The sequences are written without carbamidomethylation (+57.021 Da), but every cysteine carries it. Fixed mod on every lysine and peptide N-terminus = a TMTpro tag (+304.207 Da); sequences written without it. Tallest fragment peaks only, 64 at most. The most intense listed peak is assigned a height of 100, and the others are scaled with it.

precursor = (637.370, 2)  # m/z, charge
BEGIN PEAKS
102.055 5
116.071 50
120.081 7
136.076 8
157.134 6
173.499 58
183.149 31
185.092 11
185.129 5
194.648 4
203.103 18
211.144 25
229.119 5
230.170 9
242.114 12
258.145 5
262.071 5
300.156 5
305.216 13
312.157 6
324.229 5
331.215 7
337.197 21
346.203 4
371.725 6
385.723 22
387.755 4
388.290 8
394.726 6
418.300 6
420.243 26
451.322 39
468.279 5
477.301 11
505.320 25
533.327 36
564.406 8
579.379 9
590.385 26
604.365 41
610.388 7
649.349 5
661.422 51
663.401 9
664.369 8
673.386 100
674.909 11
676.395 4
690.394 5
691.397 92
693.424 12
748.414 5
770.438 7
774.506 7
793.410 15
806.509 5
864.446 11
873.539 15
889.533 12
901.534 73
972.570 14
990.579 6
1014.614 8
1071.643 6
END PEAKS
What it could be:
#1 DLASPLLGSP, probability 99%
PTMs: only the fixed ones | Theoretical neutral mass: 1272.7250 Da | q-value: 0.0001 | Source protein: G2/mitotic-specific cyclin-B2 (Ccnb2, P30276) | Protein positions: 389-398 | Neutral mass: 1272.725 Da | Residues whose order the peaks leave open: P5-L6
Peaks accounted for:
116.071 → y1
157.134 → int LA-28
183.149 → int PL-28
185.092 → y2-18
185.129 → int LA
203.103 → y2
211.144 → int PL
242.114 → y3-18
258.145 → int LGS
305.216 → intact tag
324.229 → int PLL
420.243 → b1
468.279 → y5-18
533.327 → b2
604.365 → b3
663.401 → a4
673.386 → b4-18
691.397 → b4
770.438 → b5-18
873.539 → a6
901.534 → b6
1014.614 → b7
1071.643 → b8

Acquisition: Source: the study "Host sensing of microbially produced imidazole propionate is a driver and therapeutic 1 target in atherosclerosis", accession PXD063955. The sample derives from Mus musculus. The protein sample was treated with trypsin for digestion. Recorded with HCD fragmentation (instrument: Orbitrap Fusion).